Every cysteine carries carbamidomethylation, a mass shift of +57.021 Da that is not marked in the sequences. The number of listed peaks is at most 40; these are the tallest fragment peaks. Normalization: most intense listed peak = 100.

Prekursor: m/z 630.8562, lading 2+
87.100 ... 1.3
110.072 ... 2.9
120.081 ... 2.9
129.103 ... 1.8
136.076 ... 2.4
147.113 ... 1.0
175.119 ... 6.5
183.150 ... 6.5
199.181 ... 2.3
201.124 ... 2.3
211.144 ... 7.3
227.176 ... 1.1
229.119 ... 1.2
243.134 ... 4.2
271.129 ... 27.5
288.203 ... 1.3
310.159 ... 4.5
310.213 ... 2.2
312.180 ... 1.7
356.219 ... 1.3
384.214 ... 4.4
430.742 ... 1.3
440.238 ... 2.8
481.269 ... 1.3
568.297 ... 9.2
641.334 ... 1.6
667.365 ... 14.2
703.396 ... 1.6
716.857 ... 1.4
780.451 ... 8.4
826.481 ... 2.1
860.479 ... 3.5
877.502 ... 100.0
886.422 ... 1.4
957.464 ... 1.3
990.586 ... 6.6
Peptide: [+27.9949]-EILPLVQQHR [fairly high, 85%]
Modified residues: formylation on the N-terminus; Formula: C56H93N17O16; Theoretical neutral mass: 1259.6986 Da; Share of listed intensity explained: 89%; Cleavages seen: 8 of 9; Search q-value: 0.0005; Source protein: Biotin carboxylase (SMACR_09567, A0A8S8ZG96); Species: Sordaria macrospora
Assignments: {"110.072": "immonium H", "175.119": "y1", "183.150": "LP-28 internal", "199.181": "IL-28 internal", "211.144": "LP internal", "227.176": "IL internal", "243.134": "a2", "271.129": "b2", "310.213": "PLV internal", "312.180": "y2", "356.219": "a3", "384.214": "b3", "430.742": "y7-17^2+", "440.238": "y3", "481.269": "b4", "568.297": "y4", "667.365": "y5", "703.396": "PLVQQH internal", "780.451": "y6", "860.479": "y7-17", "877.502": "y7", "990.586": "y8"}

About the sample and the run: The biological source of the sample is Sordaria macrospora. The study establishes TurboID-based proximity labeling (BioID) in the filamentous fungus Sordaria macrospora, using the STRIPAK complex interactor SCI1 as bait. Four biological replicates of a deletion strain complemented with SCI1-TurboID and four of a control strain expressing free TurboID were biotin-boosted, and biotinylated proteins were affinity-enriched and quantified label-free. Conditions of this sample: material: mycelium; medium: Sordaria Westergaard's medium with 50 nM biotin and 40 mg/L arginine; time: 4 days growth; treatment: biotin boost 10 µM, 30 min; extract: biotin affinity purification (Strep-Tactin). The proteins had been digested by trypsin. Mass spectrometer used: Q Exactive HF. Multiply charged fragments may be listed at their singly charged m/z, since the data were charge-deconvoluted.